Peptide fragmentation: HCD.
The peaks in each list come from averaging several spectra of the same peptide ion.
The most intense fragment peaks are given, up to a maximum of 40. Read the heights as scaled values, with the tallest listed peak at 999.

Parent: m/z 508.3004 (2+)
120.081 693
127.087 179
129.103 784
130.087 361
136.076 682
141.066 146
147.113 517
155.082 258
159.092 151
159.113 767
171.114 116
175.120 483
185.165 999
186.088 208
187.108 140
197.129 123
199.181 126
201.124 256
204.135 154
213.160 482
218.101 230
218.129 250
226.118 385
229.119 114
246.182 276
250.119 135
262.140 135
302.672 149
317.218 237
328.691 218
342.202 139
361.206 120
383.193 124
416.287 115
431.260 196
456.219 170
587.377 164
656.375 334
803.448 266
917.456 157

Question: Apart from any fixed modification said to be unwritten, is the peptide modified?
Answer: Nope.

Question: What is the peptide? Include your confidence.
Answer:
#1 VIFPQIGNK (confidence 99%)

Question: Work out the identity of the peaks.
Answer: {"a2": 185.17, "y1-H2O": 129.10, "imm(F)": 120.08, "y1": 147.11, "b2": 213.16, "y1-NH3": 130.09, "y6": 656.38, "y7": 803.45, "y6++": 328.69, "y4": 431.26}

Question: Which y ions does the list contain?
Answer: y1, y4, y6 and y7.